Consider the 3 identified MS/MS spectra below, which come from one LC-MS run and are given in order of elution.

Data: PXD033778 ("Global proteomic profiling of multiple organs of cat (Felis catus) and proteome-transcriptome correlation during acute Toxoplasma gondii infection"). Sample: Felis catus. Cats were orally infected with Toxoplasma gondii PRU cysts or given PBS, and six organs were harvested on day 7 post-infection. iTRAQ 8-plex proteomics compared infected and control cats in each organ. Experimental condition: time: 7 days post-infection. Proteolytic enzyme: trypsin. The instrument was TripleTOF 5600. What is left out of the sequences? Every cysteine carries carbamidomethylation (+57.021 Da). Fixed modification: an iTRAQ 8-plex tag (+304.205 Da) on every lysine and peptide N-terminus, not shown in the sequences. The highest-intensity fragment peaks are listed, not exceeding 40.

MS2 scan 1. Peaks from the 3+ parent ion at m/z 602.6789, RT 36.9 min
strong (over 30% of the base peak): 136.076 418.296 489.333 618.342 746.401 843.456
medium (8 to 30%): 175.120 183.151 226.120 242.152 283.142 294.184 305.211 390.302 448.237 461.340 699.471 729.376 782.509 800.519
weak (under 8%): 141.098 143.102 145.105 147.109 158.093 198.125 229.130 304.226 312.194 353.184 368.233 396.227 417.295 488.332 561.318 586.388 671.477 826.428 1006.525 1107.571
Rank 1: LAPITYPQGLAMAR (0.99)
Chemical formula: C75[13C]7H136N21[15N]O21S
Cleavages seen: 11 of 13
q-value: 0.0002
Protein: Rac family small GTPase 3 (RAC3, A0ABI7Y2B3)
Location: 132-145
Peak identities:
136.076,imm. Y
158.093,y1-NH3
175.120,y1
198.125,int PQ-CO
226.120,int PQ
229.130,y2-NH3
242.152,int GLA
283.142,int PQG
294.184,int PIT-H2O
305.211,intact tag
312.194,int PIT
390.302,a1
396.227,int PQGL
418.296,b1
448.237,y4
461.340,a2
489.333,b2
561.318,y5
586.388,b3
618.342,y6
671.477,a4
699.471,b4
729.376,y7-NH3
746.401,y7
782.509,b5-H2O
800.519,b5
826.428,y8-NH3
843.456,y8
1006.525,y9
1107.571,y10

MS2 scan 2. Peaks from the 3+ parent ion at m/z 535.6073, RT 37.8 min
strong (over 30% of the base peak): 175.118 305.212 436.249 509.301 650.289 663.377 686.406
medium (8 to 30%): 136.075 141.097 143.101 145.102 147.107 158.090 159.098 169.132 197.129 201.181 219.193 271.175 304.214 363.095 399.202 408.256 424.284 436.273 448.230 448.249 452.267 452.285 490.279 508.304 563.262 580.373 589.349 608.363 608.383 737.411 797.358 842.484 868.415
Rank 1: FGVEAFSDCLR (0.99)
Chemical formula: C64[13C]7H109N18[15N]O21S
Cleavages seen: 9 of 10
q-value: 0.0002
Protein: D-beta-hydroxybutyrate dehydrogenase, mitochondrial (BDH1, A0ABI7XA18)
Location: 252-262
Peak identities:
158.090,y1-NH3
175.118,y1
271.175,y2-NH3
305.212,intact tag
363.095,int SDC
424.284,a1
448.230,y3
452.285,b1
509.301,b2
563.262,y4
580.373,a3
608.363,b3
650.289,y5
737.411,b4
797.358,y6
868.415,y7

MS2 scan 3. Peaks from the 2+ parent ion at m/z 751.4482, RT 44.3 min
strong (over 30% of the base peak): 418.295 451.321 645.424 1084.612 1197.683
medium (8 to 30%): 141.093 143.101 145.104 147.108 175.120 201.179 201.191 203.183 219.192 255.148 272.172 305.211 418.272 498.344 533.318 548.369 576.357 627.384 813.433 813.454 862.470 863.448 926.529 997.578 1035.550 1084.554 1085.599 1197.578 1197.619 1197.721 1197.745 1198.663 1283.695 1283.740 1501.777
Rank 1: ISAIGEELLPR (0.99)
Chemical formula: C60[13C]7H116N17[15N]O20
Cleavages seen: 8 of 10
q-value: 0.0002
Protein: Huntingtin interacting protein 1 (HIP1, A0ABI7WAI4)
Location: 759-769
Peak identities:
175.120,y1
255.148,y2-NH3
272.172,y2
305.211,intact tag
418.295,b1
498.344,y4
548.369,a3
576.357,b3
627.384,y5
813.454,y7
926.529,y8
997.578,y9
1084.612,y10